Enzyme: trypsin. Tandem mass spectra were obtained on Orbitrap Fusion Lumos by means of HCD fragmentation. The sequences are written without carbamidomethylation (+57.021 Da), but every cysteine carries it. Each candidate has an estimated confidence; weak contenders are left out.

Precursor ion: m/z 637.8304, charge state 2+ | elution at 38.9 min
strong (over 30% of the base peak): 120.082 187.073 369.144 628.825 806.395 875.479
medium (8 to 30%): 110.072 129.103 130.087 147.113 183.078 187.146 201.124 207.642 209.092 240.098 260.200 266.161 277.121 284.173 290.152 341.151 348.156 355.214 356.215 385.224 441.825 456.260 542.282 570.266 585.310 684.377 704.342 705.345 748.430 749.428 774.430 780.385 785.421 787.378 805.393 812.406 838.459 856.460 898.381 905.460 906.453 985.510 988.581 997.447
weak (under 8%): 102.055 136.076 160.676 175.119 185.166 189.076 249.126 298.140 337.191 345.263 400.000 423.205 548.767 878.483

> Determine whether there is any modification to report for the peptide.
No, none.

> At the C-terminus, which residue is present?
Lysine, symbol K.

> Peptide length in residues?
Residue count: 12.

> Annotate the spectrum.
147.113: y1 | 385.224: y3 | 456.260: y4 | 585.310: y5 | 684.377: y6 | 785.421: y7 | 856.460: y8 | 985.510: y9 | 290.152: b3 | 129.103: y1-H2O | 130.087: y1-NH3 | 838.459: y8-H2O | 628.825: precursor-H2O++ | 348.156: int AFE | 102.055: imm(E) | 110.072: imm(H) | 120.082: imm(F)

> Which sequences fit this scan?
AAFEATVEAHTK
ID confidence: 0.98
Next best: none close